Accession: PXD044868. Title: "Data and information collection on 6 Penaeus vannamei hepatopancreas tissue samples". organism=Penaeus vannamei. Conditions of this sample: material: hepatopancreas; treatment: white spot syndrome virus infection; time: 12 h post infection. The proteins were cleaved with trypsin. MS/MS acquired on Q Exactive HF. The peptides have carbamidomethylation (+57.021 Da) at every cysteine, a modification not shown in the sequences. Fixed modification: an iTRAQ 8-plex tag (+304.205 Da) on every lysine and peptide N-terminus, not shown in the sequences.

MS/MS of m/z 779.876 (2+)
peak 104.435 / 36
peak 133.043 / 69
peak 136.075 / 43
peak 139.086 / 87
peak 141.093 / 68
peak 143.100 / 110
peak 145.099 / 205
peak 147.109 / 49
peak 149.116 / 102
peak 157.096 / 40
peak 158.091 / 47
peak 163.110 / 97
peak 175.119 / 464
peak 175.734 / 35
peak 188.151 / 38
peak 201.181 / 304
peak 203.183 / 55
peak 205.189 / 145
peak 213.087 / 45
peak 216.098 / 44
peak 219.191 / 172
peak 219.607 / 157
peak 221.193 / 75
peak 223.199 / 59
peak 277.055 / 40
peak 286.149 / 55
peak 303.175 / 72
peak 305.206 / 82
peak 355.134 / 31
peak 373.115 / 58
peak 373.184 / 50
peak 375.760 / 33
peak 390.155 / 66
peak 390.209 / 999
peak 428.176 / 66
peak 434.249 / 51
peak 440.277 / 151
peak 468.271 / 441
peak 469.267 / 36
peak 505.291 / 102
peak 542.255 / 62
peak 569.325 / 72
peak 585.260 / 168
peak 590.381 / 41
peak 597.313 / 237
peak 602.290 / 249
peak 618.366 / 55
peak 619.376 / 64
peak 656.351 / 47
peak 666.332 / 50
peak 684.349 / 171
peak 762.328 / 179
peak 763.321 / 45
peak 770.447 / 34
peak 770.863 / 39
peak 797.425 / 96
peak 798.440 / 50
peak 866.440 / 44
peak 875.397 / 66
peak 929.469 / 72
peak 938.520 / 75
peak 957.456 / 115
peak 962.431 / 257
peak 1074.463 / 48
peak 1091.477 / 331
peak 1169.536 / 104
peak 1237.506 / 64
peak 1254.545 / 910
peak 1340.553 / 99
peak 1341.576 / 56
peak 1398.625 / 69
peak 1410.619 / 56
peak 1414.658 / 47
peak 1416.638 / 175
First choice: YESLCPDSQR, probability 99%
Modified residues: only the fixed ones
Molecular formula: C58[13C]7H103N18[15N]O23S
Calculated monoisotopic mass: 1557.7400 Da
Explained intensity: 54%
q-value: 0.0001
Protein: Gamma-interferon-inducible lysosomal thiol reductase (C7M84_018780, A0A423SGN1)
Position in protein: 32-41
Protein's organism: Penaeus vannamei
Observed mass: 1557.737 Da
Cleavage: one end was not made by the enzyme
Residues whose order the peaks leave open: P6-D7
Fragment assignments:
Imm-C(cam) 133.043
Imm-Y 136.075
y1-17 158.091
y1 175.119
internal PD 213.087
internal SQ 216.098
y2-17 286.149
y2 303.175
internal CPD 373.115
y3-17 373.184
y3 390.209
internal PDSQ 428.176
a1 440.277
b1 468.271
a2 569.325
y5-17 585.260
b2 597.313
y5 602.290
a3 656.351
b3-18 666.332
b3 684.349
y6 762.328
precursor-18(2+) 770.863
b4 797.425
y7 875.397
a5 929.469
b5 957.456
y8 962.431
y9-17 1074.463
y9 1091.477
b7 1169.536